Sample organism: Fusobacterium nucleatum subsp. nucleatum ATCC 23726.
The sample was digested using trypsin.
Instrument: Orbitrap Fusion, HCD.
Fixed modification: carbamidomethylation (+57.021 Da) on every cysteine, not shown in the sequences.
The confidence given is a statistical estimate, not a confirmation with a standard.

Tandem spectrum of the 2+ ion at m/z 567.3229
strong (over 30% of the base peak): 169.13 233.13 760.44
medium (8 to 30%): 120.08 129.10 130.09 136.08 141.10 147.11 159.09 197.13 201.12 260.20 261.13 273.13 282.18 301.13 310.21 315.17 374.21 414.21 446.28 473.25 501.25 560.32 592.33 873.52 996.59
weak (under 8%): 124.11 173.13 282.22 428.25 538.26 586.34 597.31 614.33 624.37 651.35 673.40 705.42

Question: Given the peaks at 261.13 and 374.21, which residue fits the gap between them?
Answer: The observed gap, 113.08, agrees with the residue mass of leucine or isoleucine (L/I), 113.08.

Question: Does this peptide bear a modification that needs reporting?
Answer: Yes, this peptide has oxidation on M1.

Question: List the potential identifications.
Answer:
- M[Oxidation]LISLNWLK - very strong, 99%

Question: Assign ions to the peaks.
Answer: {"147.11": "y1", "260.20": "y2", "446.28": "y3", "560.32": "y4", "673.40": "y5", "760.44": "y6", "873.52": "y7", "261.13": "b2", "374.21": "b3", "129.10": "y1-H2O", "130.09": "y1-NH3", "197.13": "b2-CH4SO", "310.21": "b3-CH4SO", "624.37": "b6-CH4SO", "233.13": "a2", "173.13": "internal IS-CO", "201.12": "internal IS", "273.13": "internal NW-CO", "301.13": "internal NW", "315.17": "internal SLN", "414.21": "internal LNW", "428.25": "internal ISLN", "501.25": "internal SLNW", "159.09": "imm W"}

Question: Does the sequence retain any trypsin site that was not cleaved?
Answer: No, none.